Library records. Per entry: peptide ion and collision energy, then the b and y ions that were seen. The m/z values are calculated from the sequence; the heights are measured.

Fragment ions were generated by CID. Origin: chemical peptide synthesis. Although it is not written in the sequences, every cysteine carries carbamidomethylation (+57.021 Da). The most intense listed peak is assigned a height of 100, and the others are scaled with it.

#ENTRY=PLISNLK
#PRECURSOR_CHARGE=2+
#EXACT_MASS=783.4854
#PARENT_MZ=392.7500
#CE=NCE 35
m/z (Th);intensity;ion
147.11;1;y1
211.14;30;b2
260.20;1;y2
287.68;1;y5++
324.23;4;b3
344.22;1;y6++
374.24;2;y3
411.26;1;b4
461.27;18;y4
525.30;1;b5
574.36;100;y5
638.39;2;b6
687.44;18;y6

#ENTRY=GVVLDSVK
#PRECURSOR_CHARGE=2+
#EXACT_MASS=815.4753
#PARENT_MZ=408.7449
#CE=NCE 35
m/z (Th);intensity;ion
147.11;1;y1
157.10;24;b2
246.18;1;y2
256.17;19;b3
281.17;1;y5++
330.70;23;y6++
333.21;2;y3
369.25;8;b4
380.23;1;y7++
448.24;12;y4
484.28;1;b5
561.32;39;y5
571.31;1;b6
660.39;100;y6
670.38;3;b7

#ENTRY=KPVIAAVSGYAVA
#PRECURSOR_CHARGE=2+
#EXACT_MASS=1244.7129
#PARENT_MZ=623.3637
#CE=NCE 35
m/z (Th);intensity;ion
189.12;3;y2
226.15;1;b2
260.16;1;y3
325.22;3;b3
340.23;1;b7++
412.26;1;b9++
423.22;1;y4
438.31;11;b4
480.25;4;y5
493.79;9;b10++
509.34;8;b5
529.31;80;b11++
567.28;8;y6
578.84;100;b12++
580.38;14;b6
666.35;2;y7
679.45;19;b7
737.38;1;y8
766.48;4;b8
808.42;2;y9
823.50;2;b9
921.50;1;y10
986.57;10;b10
1020.57;1;y11
1057.60;52;b11
1117.63;1;y12
1156.67;1;b12

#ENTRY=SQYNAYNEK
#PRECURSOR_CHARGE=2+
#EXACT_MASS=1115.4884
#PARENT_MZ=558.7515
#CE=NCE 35
m/z (Th);intensity;ion
216.10;37;b2
276.16;4;y2
277.13;1;y4++
369.67;1;y6++
379.16;11;b3
390.20;14;y3
451.21;3;y7++
493.20;5;b4
515.24;4;y8++
553.26;8;y4
564.24;3;b5
624.30;16;y5
727.30;4;b6
738.34;34;y6
841.35;2;b7
901.41;100;y7
970.39;2;b8
1029.46;1;y8

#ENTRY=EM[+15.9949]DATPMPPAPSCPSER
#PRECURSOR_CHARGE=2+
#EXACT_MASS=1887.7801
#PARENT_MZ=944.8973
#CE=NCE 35
m/z (Th);intensity;ion
277.09;1;b2
304.16;1;y2
391.19;1;y3
392.11;1;b3
452.20;1;y8++
463.15;1;b4
488.25;6;y4
549.26;10;y10++
564.20;6;b5
614.78;1;y11++
648.28;3;y5
661.25;1;b6
663.30;6;y12++
713.83;3;y13++
735.31;1;y6
749.34;1;y14++
792.29;18;b7
806.86;1;y15++
832.36;45;y7
880.38;4;y16++
889.34;1;b8
903.40;3;y8
986.40;1;b9
1000.45;4;y9
1057.43;22;b10
1097.50;100;y10
1154.49;1;b11
1228.54;2;y11
1241.52;1;b12
1325.60;44;y12
1401.55;4;b13
1426.65;5;y13
1497.68;1;y14
1498.60;1;b14
1585.63;1;b15
1612.71;1;y15
1714.68;3;b16